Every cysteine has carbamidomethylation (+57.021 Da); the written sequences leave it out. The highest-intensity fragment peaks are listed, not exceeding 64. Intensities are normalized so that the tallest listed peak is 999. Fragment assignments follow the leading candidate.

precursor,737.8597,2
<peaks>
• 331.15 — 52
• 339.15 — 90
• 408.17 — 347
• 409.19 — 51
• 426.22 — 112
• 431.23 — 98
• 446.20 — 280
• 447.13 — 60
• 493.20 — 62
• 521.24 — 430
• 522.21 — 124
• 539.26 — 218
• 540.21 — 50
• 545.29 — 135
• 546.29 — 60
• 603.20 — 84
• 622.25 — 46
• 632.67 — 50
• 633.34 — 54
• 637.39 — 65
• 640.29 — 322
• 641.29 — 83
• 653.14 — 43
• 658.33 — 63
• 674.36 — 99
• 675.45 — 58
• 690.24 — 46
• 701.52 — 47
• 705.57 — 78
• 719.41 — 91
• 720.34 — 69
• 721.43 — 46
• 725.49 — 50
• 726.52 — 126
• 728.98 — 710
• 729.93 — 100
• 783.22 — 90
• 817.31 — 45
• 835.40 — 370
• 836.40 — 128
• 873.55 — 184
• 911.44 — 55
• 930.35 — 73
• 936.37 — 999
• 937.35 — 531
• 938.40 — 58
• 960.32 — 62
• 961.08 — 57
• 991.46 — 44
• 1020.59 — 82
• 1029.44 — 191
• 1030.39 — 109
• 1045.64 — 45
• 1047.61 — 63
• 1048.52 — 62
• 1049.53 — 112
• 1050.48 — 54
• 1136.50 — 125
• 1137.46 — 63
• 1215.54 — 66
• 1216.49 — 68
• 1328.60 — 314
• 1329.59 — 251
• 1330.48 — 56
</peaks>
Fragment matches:
331.15 y3-H2O
446.20 y4
447.13 y4 M+1
545.29 y5
546.29 y5 M+1
640.29 y6-H2O
641.29 y6-H2O M+1
658.33 y6
674.36 a7
728.98 parent-H2O++
817.31 b8
930.35 b9
1029.44 b10
1030.39 b10 M+1
1328.60 b13
1329.59 b13 M+1
Leading candidate: ESPAAVM[Oxidation]DLVPSDK
Assignment confidence: doubtful
Neutral mass: 1473.705 Da

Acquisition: Taxon: Mus musculus. Conditions of this sample: material: aortic arch; genotype: Ldlr knockout; medium: high-fat diet; time: 15 weeks of treatment; treatment: control antisense oligonucleotide (ASO-CT). Protein digestion was performed with trypsin. Measured on Orbitrap Fusion Lumos (CID). MS2 resolution: low (0.5 m/z tolerance).